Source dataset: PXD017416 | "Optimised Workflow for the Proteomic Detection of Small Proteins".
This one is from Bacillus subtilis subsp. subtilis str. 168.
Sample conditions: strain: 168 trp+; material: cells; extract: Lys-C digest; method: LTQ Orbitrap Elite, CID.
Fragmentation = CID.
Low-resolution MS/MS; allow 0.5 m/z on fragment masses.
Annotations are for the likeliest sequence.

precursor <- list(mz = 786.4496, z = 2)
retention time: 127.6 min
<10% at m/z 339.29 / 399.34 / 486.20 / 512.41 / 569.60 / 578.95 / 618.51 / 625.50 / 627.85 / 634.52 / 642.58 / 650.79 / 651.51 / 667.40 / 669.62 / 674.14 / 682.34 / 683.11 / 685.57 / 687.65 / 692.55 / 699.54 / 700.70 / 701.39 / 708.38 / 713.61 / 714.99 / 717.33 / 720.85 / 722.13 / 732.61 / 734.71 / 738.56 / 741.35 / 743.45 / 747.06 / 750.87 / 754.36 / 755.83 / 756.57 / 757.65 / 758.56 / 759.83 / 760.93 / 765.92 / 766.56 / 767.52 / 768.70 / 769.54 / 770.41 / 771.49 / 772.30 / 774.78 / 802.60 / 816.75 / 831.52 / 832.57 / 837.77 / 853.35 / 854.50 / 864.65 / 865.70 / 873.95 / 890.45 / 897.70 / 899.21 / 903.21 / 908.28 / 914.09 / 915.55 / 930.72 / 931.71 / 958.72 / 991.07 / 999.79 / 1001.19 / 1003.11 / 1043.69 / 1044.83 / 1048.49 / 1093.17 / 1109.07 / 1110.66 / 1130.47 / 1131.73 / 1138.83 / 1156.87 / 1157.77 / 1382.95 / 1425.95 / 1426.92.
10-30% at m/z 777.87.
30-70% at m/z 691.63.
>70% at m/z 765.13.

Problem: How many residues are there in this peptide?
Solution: Residue count: 13.

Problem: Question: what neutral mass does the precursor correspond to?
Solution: Computed: 1570.885 Da. Method: (m/z − 1.00728) × 2.

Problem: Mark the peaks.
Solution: y5 618.51, y7 831.52, y8 930.72, y9 1043.69, y10 1156.87, y12++ 691.63, b5 642.58, b12 1425.95, b7-H2O 837.77, prec-H2O++ 777.87, y7 isotope 832.57, y8 isotope 931.71, y9 isotope 1044.83, y10 isotope 1157.77, b12 isotope 1426.92

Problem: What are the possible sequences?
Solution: (carb)-FPQLLVNVRVTDK (confidence 0.85)

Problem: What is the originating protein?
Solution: Phosphoglucosamine mutase (glmM, O34824), residues 369 to 381.

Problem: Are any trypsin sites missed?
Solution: 1, namely after R9.

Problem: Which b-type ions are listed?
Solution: b5 and b12.